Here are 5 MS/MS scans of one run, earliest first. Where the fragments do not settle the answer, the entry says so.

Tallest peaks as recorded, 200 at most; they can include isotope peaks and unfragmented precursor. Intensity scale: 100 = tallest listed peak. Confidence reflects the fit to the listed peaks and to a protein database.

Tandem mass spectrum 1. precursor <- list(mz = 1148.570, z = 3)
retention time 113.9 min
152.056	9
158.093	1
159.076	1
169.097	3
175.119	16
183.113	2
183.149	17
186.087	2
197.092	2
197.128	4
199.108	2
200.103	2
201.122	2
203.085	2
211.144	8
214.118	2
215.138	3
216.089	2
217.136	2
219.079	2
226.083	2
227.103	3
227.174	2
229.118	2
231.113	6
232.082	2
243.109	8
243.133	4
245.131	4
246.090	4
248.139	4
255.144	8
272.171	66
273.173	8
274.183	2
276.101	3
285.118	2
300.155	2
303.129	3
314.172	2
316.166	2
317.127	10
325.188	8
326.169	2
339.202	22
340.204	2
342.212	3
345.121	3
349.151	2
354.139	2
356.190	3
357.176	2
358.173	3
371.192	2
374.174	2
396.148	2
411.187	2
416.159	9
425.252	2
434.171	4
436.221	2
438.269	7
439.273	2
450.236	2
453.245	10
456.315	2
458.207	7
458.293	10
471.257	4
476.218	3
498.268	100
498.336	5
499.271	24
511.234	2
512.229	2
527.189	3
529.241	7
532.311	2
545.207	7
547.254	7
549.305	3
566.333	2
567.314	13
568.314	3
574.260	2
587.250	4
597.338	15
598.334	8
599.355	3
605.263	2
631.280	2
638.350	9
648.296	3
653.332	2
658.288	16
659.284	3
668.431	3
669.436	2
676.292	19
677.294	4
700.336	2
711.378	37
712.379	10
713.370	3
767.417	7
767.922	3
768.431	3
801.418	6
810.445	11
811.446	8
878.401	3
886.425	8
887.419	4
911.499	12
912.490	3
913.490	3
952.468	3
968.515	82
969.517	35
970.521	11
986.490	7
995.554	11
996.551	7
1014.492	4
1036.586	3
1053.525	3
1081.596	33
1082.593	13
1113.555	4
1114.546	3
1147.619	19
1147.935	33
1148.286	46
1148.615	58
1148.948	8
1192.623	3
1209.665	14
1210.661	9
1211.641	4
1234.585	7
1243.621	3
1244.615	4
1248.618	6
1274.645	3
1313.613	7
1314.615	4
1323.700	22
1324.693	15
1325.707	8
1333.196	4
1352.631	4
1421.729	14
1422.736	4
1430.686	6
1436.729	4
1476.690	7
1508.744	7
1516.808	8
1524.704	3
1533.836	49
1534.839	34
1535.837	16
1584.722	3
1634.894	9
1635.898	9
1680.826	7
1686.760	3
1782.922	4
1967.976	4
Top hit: ASGSMLEPIQVEAYGQM(ox)TPINQIGTVNVPEPR at M+1
Est. probability: 90%
Other candidates: ASGSMLEPIQVEAYGQ(deam)M(ox)TPINQIGTVNVPEPR (prob. 5%)
Either deamidation, or the instrument picked a heavier isotope.
Elemental formula: C148H240N40O50S2
Cleavages seen: 22 of 31
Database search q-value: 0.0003
Peak labels for the leading candidate:
158.09 → y1-NH3
159.08 → b2
175.12 → y1
183.11 → int. TV-H2O
183.15 → int. PI-CO
186.09 → int. GQ
197.13 → int. VP
199.11 → int. TP
201.12 → int. TV
211.14 → int. PI
214.12 → int. VN
215.14 → int. LE-CO
217.14 → int. ML-CO
219.08 → int. SM
227.10 → int. EP
229.12 → int. VE
243.11 → int. NQ
243.13 → int. LE
245.13 → int. ML
255.14 → y2-NH3
272.17 → y2
273.17 → y2 isotope
276.10 → int. QM(ox)
285.12 → b4-H2O
300.16 → int. VEA
303.13 → b4
325.19 → int. PIN
326.17 → int. VPE
339.20 → int. PIQ
340.20 → int. PIQ isotope
349.15 → int. YGQ
356.19 → y6^2+
357.18 → int. QVE
374.17 → int. MLE
416.16 → b5-H2O
434.17 → b5
438.27 → int. PIQV
439.27 → int. PIQV isotope
453.25 → int. PINQ
498.27 → y4
499.27 → y4 isotope
529.24 → b6-H2O
547.25 → b6
566.33 → int. PINQI
567.31 → int. PIQVE
568.31 → int. PIQVE isotope
597.34 → y5
638.35 → int. PIQVEA
658.29 → b7-H2O
676.29 → b7
677.29 → b7 isotope
711.38 → y6
712.38 → y6 isotope
767.42 → y14^2+
767.92 → y14^2+ isotope
810.45 → y7
811.45 → y7 isotope
886.43 → b9
911.50 → y8
968.52 → y9
969.52 → y9 isotope
970.52 → y9 2nd isotope
986.49 → a10
1014.49 → b10
1081.60 → y10
1082.59 → y10 isotope
1113.56 → b11
1192.62 → y11-NH3
1209.67 → y11
1210.66 → y11 isotope
1323.70 → y12
1324.69 → y12 isotope
1325.71 → y12 2nd isotope
1476.69 → b14
1516.81 → y14-NH3
1533.84 → y14
1534.84 → y14 isotope
1535.84 → y14 2nd isotope
1634.89 → y15
1635.90 → y15 isotope

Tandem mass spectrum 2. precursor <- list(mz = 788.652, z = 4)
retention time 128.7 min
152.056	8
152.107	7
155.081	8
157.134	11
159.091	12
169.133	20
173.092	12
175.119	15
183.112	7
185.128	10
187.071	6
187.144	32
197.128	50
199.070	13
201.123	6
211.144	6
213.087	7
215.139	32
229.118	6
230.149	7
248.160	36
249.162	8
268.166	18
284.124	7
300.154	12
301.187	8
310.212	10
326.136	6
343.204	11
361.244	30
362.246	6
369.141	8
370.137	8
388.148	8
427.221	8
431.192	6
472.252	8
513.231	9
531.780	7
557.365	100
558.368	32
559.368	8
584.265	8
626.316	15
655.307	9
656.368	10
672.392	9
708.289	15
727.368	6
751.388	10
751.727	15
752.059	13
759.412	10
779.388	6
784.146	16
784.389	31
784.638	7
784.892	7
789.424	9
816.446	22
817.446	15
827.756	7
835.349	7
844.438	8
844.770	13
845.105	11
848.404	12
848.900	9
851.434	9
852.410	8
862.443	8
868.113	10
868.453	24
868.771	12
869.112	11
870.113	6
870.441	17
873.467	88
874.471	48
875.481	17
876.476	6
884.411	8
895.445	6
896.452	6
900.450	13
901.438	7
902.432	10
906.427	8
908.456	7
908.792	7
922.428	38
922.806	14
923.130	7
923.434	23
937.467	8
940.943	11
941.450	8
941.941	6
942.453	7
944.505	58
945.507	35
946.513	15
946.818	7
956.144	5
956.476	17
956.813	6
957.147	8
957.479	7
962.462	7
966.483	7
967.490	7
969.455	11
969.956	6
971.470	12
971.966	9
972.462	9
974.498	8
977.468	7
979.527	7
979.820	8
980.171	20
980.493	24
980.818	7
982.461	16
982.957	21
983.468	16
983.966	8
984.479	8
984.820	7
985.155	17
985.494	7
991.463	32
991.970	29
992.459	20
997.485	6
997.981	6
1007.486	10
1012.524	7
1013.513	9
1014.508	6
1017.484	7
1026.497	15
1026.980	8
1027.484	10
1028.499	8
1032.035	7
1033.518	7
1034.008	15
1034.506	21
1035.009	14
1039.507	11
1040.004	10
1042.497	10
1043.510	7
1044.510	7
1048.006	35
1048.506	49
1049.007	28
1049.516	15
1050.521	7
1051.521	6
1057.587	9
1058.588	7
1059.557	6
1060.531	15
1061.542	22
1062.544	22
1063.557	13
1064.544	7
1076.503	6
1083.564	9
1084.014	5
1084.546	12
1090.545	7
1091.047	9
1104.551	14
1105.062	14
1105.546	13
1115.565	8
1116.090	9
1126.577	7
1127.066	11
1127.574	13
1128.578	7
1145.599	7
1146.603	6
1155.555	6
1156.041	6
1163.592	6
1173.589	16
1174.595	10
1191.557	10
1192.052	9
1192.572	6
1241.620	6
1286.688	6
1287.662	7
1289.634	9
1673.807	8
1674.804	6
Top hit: LTAGSNGALDPADFDRTVGTLLAGGSDPVITK + a sodium ion in place of a proton (+21.982 Da) (site open)
Est. probability: 40%
Other candidates: something unlisted (prob. 60%)
Peak labels:
155.08 → int. TA-H2O
157.13 → int. AL-CO
173.09 → int. TA
183.11 → int. TV-H2O
185.13 → int. AL
187.14 → a2
197.13 → b2-H2O
201.12 → int. TV
213.09 → int. DP
215.14 → b2
229.12 → int. LD
230.15 → y2-H2O
248.16 → y2
249.16 → y2 isotope
268.17 → b3-H2O
284.12 → int. DPA
300.15 → int. ALD
310.21 → int. PVI
361.24 → y3
362.25 → y3 isotope
472.25 → int. DRTV
557.37 → y5
558.37 → y5 isotope
559.37 → y5 2nd isotope
584.27 → b7-NH3
655.31 → b8-NH3
656.37 → y14-NH3^2+
672.39 → y6
751.39 → y22^3+
751.73 → y22^3+ isotope
752.06 → y22^3+ 2nd isotope
784.15 → precursor-H2O^4+
784.39 → precursor-NH3^4+
784.64 → precursor-NH3^4+ isotope
784.89 → precursor-NH3^4+ 2nd isotope
816.45 → y8
817.45 → y8 isotope
873.47 → y9
874.47 → y9 isotope
875.48 → y9 2nd isotope
876.48 → y9 3rd isotope
900.45 → b10
940.94 → b19^2+
941.45 → b19^2+ isotope
944.51 → y10
945.51 → y10 isotope
946.51 → y10 2nd isotope
956.14 → y29^3+
956.48 → y29^3+ isotope
956.81 → y29^3+ 2nd isotope
957.15 → y29^3+ 3rd isotope
979.82 → y30^3+
982.46 → b20-H2O^2+
982.96 → b20-NH3^2+
983.47 → b20-NH3^2+ isotope
983.97 → b20-NH3^2+ 2nd isotope
991.46 → b20^2+
991.97 → b20^2+ isotope
997.49 → b11
1013.51 → y31^3+
1048.01 → b21^2+
1048.51 → b21^2+ isotope
1049.01 → b21^2+ 2nd isotope
1049.52 → b21^2+ 3rd isotope
1057.59 → y11
1058.59 → y11 isotope
1104.55 → b22^2+
1126.58 → y22^2+

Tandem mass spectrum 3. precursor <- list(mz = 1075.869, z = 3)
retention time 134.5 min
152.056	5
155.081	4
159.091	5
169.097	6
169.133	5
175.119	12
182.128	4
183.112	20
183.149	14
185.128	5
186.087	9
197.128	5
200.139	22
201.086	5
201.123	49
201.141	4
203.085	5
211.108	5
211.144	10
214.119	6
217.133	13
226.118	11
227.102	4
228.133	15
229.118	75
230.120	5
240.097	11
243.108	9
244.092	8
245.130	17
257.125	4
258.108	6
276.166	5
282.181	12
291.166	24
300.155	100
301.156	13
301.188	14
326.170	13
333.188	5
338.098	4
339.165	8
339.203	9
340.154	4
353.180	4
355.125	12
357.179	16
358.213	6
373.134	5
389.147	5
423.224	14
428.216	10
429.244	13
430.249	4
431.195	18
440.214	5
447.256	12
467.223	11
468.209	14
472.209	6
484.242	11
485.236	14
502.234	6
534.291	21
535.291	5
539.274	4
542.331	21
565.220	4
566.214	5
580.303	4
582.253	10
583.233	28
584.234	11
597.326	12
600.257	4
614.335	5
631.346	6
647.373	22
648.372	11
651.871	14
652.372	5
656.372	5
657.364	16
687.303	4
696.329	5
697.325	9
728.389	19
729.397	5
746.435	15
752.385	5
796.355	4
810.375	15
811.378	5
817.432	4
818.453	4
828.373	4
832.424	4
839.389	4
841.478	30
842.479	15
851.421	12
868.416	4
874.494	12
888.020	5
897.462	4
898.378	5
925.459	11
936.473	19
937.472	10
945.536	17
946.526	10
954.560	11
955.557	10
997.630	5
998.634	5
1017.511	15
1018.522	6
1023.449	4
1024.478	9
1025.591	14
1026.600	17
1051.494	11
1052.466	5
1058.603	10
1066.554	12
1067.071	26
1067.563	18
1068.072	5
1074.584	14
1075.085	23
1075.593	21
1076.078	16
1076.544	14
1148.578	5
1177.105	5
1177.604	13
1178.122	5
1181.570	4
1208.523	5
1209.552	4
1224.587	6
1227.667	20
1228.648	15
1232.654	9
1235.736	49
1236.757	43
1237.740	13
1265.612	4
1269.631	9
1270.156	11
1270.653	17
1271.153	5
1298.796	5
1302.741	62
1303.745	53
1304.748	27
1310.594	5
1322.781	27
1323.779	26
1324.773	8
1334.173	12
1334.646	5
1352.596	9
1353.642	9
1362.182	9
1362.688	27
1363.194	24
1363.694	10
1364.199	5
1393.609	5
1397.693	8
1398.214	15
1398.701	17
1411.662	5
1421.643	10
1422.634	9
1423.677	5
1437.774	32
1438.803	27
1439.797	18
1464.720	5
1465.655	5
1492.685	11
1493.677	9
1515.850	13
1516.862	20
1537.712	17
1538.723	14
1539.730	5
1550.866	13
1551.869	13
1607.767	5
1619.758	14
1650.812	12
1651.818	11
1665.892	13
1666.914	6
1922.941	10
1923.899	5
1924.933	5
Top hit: DLAMAGGAGQ(deam)GGGAETHEVGGVPFLAQVLSGVSGK
Est. probability: 25%
Other candidates: DLAMAGGAGQGGGAETHEVGGVPFLAQVLSGVSGK at M+1 (prob. 10%); something unlisted (prob. 65%)
Either deamidation, or the instrument picked a heavier isotope.
Peak labels for the leading candidate:
186.09 → int. AGG
201.12 → a2
211.11 → b2-H2O
214.12 → int. VGG
229.12 → b2
230.12 → b2 isotope
243.11 → int. GGAG
244.09 → int. GQ(deam)G
257.13 → int. AGGA
258.11 → int. AGQ(deam)
291.17 → y3
300.16 → b3
301.16 → b3 isotope
358.21 → int. PFL
429.24 → y5-H2O
430.25 → y5-H2O isotope
431.20 → b4
447.26 → y5
467.22 → int. THEV
502.23 → b5
534.29 → y6
535.29 → y6 isotope
647.37 → y7
648.37 → y7 isotope
651.87 → y13^2+
652.37 → y13^2+ isotope
656.37 → int. PFLAQV
687.30 → b8
746.44 → y8
874.49 → y9
945.54 → y10
1058.60 → y11
1177.11 → y25^2+
1177.60 → y25^2+ isotope
1270.16 → y27^2+
1270.65 → y27^2+ isotope
1271.15 → y27^2+ 2nd isotope
1302.74 → y13
1303.75 → y13 isotope
1304.75 → y13 2nd isotope
1334.17 → y29^2+
1362.69 → y30^2+
1363.19 → y30^2+ isotope
1363.69 → y30^2+ 2nd isotope
1364.20 → y30^2+ 3rd isotope
1398.21 → y31^2+
1515.85 → y16
1516.86 → y16 isotope

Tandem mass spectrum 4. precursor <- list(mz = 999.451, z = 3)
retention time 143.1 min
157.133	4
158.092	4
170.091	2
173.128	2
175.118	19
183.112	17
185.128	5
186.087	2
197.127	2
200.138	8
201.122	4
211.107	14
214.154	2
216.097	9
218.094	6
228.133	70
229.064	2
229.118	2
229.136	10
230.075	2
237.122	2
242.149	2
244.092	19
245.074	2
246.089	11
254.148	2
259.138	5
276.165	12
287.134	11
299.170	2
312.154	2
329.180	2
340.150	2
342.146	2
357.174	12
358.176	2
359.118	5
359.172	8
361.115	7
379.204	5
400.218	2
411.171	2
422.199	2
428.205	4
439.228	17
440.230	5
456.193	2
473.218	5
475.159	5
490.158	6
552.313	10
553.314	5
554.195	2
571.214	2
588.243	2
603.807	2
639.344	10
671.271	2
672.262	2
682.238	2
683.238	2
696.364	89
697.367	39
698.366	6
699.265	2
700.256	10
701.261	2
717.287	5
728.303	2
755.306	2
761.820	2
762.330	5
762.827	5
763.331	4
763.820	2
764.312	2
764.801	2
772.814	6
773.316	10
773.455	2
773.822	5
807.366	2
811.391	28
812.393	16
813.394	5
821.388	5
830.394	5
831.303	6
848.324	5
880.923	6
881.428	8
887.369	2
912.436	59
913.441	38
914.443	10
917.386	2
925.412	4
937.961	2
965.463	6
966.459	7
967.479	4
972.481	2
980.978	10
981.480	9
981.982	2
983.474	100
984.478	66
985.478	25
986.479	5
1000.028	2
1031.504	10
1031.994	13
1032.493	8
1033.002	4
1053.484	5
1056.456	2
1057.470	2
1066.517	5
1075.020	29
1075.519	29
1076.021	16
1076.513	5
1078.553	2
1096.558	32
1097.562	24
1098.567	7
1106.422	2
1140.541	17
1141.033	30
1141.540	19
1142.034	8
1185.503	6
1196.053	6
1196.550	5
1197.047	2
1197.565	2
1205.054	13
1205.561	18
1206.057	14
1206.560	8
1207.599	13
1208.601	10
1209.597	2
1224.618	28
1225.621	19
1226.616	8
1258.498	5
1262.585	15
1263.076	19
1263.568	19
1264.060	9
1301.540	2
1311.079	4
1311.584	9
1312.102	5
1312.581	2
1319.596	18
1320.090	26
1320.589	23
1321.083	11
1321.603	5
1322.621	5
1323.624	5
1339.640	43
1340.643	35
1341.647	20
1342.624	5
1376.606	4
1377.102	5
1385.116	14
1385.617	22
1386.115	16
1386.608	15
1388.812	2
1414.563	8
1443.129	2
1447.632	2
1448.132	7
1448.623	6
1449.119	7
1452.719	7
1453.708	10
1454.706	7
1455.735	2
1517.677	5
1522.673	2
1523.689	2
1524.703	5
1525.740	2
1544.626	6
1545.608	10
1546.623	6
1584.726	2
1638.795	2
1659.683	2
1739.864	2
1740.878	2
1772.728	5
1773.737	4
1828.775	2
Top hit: unidentified

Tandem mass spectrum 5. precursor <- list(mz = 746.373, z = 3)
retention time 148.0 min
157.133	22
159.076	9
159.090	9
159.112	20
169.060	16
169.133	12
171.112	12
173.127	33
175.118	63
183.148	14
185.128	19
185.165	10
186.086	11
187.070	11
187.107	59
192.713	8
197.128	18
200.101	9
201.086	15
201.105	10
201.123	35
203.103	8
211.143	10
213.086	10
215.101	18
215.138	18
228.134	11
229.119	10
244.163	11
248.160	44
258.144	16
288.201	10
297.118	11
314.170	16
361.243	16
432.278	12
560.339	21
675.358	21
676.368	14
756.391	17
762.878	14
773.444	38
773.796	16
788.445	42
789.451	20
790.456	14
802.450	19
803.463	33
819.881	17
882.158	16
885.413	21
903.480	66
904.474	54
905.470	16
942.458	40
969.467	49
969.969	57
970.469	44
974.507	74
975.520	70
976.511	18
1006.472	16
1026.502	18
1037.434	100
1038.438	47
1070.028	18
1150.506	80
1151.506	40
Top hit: VSIGIEDADDLIADLDQALTK with a sodium ion in place of a proton (+21.982 Da); the site is not settled
Est. probability: 90%
Peak labels:
157.13 → int. IA-CO
159.08 → int. AD-CO
159.11 → a2
171.11 → int. IG
173.13 → int. SI-CO
185.13 → int. IA
187.07 → int. AD
187.11 → b2
197.13 → int. LT-H2O
200.10 → int. QA
201.12 → int. SI
215.14 → int. LT
229.12 → int. DL
248.16 → y2
258.14 → int. SIG
361.24 → y3
432.28 → y4
560.34 → y5
675.36 → y6
788.45 → y7
789.45 → y7 isotope
790.46 → y7 2nd isotope
819.88 → y15^2+
903.48 → y8
969.47 → y18^2+
969.97 → y18^2+ isotope
970.47 → y18^2+ 2nd isotope
974.51 → y9
1037.43 → b10
1038.44 → b10 isotope
1150.51 → b11
1151.51 → b11 isotope

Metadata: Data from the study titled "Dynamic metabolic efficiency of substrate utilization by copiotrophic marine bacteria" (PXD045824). The study's record names Alteromonas macleodii and Ruegeria pomeroyi DSS-3. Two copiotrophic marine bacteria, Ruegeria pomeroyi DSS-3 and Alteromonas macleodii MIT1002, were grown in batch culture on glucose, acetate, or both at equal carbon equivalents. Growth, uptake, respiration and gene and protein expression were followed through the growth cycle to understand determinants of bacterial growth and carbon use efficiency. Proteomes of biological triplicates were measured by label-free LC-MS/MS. The sample: strain: DSS-3; material: cells; medium: glucose + acetate. Digestion: trypsin. Data acquired on Orbitrap Fusion.